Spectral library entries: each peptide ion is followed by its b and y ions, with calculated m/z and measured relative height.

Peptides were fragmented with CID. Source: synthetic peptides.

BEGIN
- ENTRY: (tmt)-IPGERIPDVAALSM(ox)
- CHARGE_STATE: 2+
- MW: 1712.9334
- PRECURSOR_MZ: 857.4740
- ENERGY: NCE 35
质荷比	相对强度 %	归属
343.254	56	b(1)+
554.322	44	b(8)++
603.856	12	b(9)++
626.371	6	b(4)+
639.374	19	b(10)++
674.893	44	b(11)++
686.350	6	y(13)++
731.435	100	b(12)++
774.951	75	b(13)++
782.472	19	b(5)+
819.392	19	y(8)+
895.556	12	b(6)+
1107.636	25	b(8)+
1206.704	6	b(9)+
1277.741	6	b(10)+
1348.779	12	b(11)+
1371.694	88	y(13)+
1461.863	12	b(12)+
END

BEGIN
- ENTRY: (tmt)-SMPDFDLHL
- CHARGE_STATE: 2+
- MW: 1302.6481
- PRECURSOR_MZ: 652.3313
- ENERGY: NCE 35
质荷比	相对强度 %	归属
269.161	15	y(2)+
317.202	2	b(1)+
382.245	17	y(3)+
448.243	7	b(2)+
497.272	2	y(4)+
545.295	1	b(3)+
586.784	100	b(8)++
660.322	20	b(4)+
807.391	2	b(5)+
856.420	3	y(7)+
922.418	56	b(6)+
1035.502	74	b(7)+
END

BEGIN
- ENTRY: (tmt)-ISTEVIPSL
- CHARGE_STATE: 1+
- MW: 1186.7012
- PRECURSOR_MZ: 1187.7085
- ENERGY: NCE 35
质荷比	相对强度 %	归属
531.334	1	b(3)+
660.377	16	b(4)+
758.429	1	y(7)+
759.445	43	b(5)+
872.529	100	b(6)+
969.582	2	b(7)+
1056.614	3	b(8)+
END

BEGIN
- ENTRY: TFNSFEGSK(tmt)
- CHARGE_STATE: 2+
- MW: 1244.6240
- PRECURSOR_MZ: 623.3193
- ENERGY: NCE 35
质荷比	相对强度 %	归属
249.123	7	b(2)+
363.166	5	b(3)+
376.276	41	y(1)+
398.724	2	y(5)++
442.240	2	y(6)++
450.198	10	b(4)+
463.308	26	y(2)+
499.261	34	y(7)++
520.329	100	y(3)+
572.795	5	y(8)++
597.267	26	b(5)+
649.372	88	y(4)+
726.309	25	b(6)+
783.331	6	b(7)+
796.440	29	y(5)+
870.363	10	b(8)+
883.472	21	y(6)+
997.515	18	y(7)+
END

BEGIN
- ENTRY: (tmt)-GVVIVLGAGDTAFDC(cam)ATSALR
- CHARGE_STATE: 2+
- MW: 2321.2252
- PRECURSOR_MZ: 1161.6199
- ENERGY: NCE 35
质荷比	相对强度 %	归属
359.240	3	y(3)+
386.260	19	b(2)+
485.328	50	b(3)+
598.413	59	b(4)+
618.357	22	y(6)+
664.301	3	y(12)++
692.812	12	y(13)++
697.481	75	b(5)+
728.330	19	y(14)++
756.841	3	y(15)++
778.388	53	y(7)+
810.565	69	b(6)+
867.586	62	b(7)+
893.415	28	y(8)+
919.459	9	y(18)++
938.624	25	b(8)+
995.645	16	b(9)+
1040.483	25	y(9)+
1110.672	38	b(10)+
1111.520	100	y(10)+
1211.720	12	b(11)+
1212.568	94	y(11)+
1282.757	6	b(12)+
1327.595	22	y(12)+
1384.616	28	y(13)+
1429.825	12	b(13)+
1455.653	31	y(14)+
1512.675	84	y(15)+
1544.852	16	b(14)+
1625.759	56	y(16)+
1704.883	6	b(15)+
1724.827	44	y(17)+
1775.920	9	b(16)+
1837.911	16	y(18)+
1876.968	6	b(17)+
1936.980	9	y(19)+
1964.000	3	b(18)+
END

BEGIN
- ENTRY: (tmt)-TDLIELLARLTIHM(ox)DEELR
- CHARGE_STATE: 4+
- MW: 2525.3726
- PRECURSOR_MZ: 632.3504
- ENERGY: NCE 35
质荷比	相对强度 %	归属
288.203	27	y(2)+
404.679	2	y(6)++
417.246	2	y(3)+
446.245	8	b(2)+
529.750	2	y(8)++
538.287	2	y(13)+++
546.288	15	y(4)+
559.329	20	b(3)+
575.982	8	y(14)+++
580.274	2	y(9)++
618.996	15	y(15)+++
622.695	5	b(14)+++
656.691	2	y(16)+++
661.315	32	y(5)+
672.413	12	b(4)+
684.427	5	b(10)++
694.386	2	y(17)+++
704.052	10	b(16)+++
734.950	12	b(11)++
747.066	100	b(17)+++
750.385	12	y(12)++
784.761	8	b(18)+++
791.492	35	b(12)++
801.456	18	b(5)+
806.927	12	y(13)++
808.351	18	y(6)+
860.022	15	b(13)++
863.469	8	y(14)++
914.540	2	b(6)+
927.991	8	y(15)++
END

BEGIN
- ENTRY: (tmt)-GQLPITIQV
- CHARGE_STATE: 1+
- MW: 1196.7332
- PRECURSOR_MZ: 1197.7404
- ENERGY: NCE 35
质荷比	相对强度 %	归属
415.250	20	b(2)+
528.334	52	b(3)+
625.387	8	b(4)+
670.413	11	y(6)+
738.471	46	b(5)+
783.497	4	y(7)+
839.519	67	b(6)+
952.603	100	b(7)+
1080.661	72	b(8)+
END

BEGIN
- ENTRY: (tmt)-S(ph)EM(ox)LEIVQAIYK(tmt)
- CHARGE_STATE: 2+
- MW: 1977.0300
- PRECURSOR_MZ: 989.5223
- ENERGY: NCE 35
质荷比	相对强度 %	归属
376.276	69	y(1)+
397.169	11	b(1)+
475.797	9	y(6)++
526.211	11	b(2)+
532.339	4	y(7)++
539.339	69	y(2)+
596.861	4	y(8)++
652.423	37	y(3)+
653.403	13	y(9)++
673.247	15	b(3)+
723.460	54	y(4)+
786.331	24	b(4)+
791.442	6	y(11)++
851.519	65	y(5)+
915.373	54	b(5)+
950.587	100	y(6)+
1028.457	30	b(6)+
1063.671	69	y(7)+
1127.526	33	b(7)+
1192.714	37	y(8)+
1255.584	19	b(8)+
1305.798	30	y(9)+
1326.621	15	b(9)+
1439.705	19	b(10)+
1452.833	15	y(10)+
1581.876	11	y(11)+
1602.769	17	b(11)+
END

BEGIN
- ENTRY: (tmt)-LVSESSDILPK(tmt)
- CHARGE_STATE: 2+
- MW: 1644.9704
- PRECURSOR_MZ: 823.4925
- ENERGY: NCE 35
质荷比	相对强度 %	归属
343.254	2	b(1)+
376.276	27	y(1)+
442.323	1	b(2)+
473.328	5	y(2)+
529.355	9	b(3)+
559.319	1	y(8)++
586.413	7	y(3)+
602.835	9	y(9)++
658.397	2	b(4)+
699.497	16	y(4)+
745.429	6	b(5)+
814.524	100	y(5)+
832.461	3	b(6)+
947.488	2	b(7)+
1060.572	6	b(8)+
1117.630	9	y(8)+
1270.709	9	b(10)+
END

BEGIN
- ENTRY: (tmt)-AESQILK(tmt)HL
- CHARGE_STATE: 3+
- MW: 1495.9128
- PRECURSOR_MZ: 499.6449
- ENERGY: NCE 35
质荷比	相对强度 %	归属
269.161	13	y(2)+
313.713	3	y(3)++
370.255	4	y(4)++
426.797	3	y(5)++
430.250	4	b(2)+
517.282	2	b(3)+
534.342	5	y(7)++
614.887	100	b(7)++
626.419	11	y(3)+
645.341	14	b(4)+
683.416	4	b(8)++
739.503	4	y(4)+
758.425	9	b(5)+
871.509	2	b(6)+
END

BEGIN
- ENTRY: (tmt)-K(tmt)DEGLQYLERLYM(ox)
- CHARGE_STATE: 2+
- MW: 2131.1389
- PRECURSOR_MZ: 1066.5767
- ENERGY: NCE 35
质荷比	相对强度 %	归属
565.335	5	b(6)++
587.428	15	b(1)+
598.302	6	y(4)+
646.866	5	b(7)++
702.455	100	b(2)+
703.408	25	b(8)++
727.344	2	y(5)+
767.930	12	b(9)++
773.366	1	y(12)++
831.498	23	b(3)+
840.428	4	y(6)+
845.980	31	b(10)++
888.519	12	b(4)+
902.522	19	b(11)++
984.054	63	b(12)++
1001.603	10	b(5)+
1003.492	15	y(7)+
1129.662	10	b(6)+
1131.550	3	y(8)+
1244.634	2	y(9)+
1292.725	8	b(7)+
1301.656	15	y(10)+
1405.809	6	b(8)+
1430.698	28	y(11)+
1534.852	19	b(9)+
1545.725	6	y(12)+
END

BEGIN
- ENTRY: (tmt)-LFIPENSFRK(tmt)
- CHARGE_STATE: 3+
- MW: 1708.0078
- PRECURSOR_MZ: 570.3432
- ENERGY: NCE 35
质荷比	相对强度 %	归属
188.642	2	y(1)++
340.226	2	y(3)++
343.254	17	b(1)+
376.276	19	y(1)+
383.742	3	y(4)++
440.764	100	y(5)++
490.323	26	b(2)+
505.285	2	y(6)++
532.377	2	y(2)+
553.811	26	y(7)++
603.407	52	b(3)+
610.353	18	y(8)++
667.377	10	b(9)++
683.888	65	y(9)++
829.502	40	b(5)+
880.520	1	y(5)+
943.545	3	b(6)+
1009.563	2	y(6)+
1030.577	2	b(7)+
1106.616	14	y(7)+
END

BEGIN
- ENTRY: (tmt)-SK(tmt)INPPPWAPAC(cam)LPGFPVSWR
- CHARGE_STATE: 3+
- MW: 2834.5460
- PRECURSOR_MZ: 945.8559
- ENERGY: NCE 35
质荷比	相对强度 %	归属
394.276	2	b(3)++
448.230	2	y(3)+
451.297	12	b(4)++
473.251	3	y(8)++
499.824	20	b(5)++
547.299	2	y(4)+
548.350	11	b(6)++
596.876	3	b(7)++
644.352	16	y(5)+
645.327	6	y(11)++
674.460	5	b(2)+
689.916	30	b(8)++
693.853	14	y(12)++
725.435	100	b(9)++
729.372	3	y(13)++
773.961	5	b(10)++
787.544	8	b(3)+
791.420	5	y(6)+
809.479	12	b(11)++
848.441	6	y(7)+
870.938	6	y(15)++
889.495	39	b(12)++
901.587	70	b(4)+
919.464	25	y(16)++
967.990	56	y(17)++
994.563	3	b(14)++
998.640	6	b(5)+
1023.074	3	b(15)++
1025.012	3	y(18)++
1058.578	9	y(9)+
1081.554	2	y(19)++
1095.693	2	b(6)+
1096.608	11	b(16)++
1145.135	2	b(17)++
1192.745	2	b(7)+
1194.669	5	b(18)++
1218.609	9	y(10)+
1238.185	3	b(19)++
1289.646	2	y(11)+
1331.224	5	b(20)++
1378.825	8	b(8)+
1386.699	47	y(12)+
1449.862	23	b(9)+
1457.736	6	y(13)+
1740.868	5	y(15)+
1837.921	2	y(16)+
END

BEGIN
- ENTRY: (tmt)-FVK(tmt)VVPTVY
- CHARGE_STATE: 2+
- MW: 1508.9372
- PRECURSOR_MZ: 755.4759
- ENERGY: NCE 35
质荷比	相对强度 %	归属
281.150	2	y(2)+
377.239	2	b(1)+
466.820	30	b(4)++
476.307	2	b(2)+
479.250	14	y(4)+
516.354	100	b(5)++
517.826	2	y(7)++
564.881	2	b(6)++
578.318	2	y(5)+
615.405	38	b(7)++
664.939	57	b(8)++
833.565	3	b(3)+
932.633	9	b(4)+
1031.702	47	b(5)+
1034.645	3	y(7)+
1133.713	2	y(8)+
END